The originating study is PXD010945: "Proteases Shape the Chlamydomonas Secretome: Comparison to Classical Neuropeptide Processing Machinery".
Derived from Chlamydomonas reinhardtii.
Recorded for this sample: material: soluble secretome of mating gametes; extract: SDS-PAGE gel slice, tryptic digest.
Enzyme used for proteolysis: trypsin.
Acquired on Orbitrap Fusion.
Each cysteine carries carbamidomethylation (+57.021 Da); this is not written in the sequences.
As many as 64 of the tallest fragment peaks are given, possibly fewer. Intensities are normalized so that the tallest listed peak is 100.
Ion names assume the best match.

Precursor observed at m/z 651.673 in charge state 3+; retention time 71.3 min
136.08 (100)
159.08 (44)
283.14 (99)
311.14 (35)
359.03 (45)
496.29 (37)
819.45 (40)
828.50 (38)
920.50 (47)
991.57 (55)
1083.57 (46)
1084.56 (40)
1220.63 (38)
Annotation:
mz,ion
819.45,y8
920.50,y9 +T
1083.57,y10 +Y
1220.63,y11 +H
159.08,b2 +TG
136.08,Y immonium
Peptide call: TGQTVFVHYTGTLTDGKK
ID confidence: probable, 90%
PTMs: none | Formula: C87H137N23O28 | Theoretical neutral mass: 1952.0003 Da | Intensity explained: 47% | Backbone bonds with an ion: 5 of 17 | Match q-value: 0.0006 | Order taken from the database: T1-G2, Q3-V7, G11-K18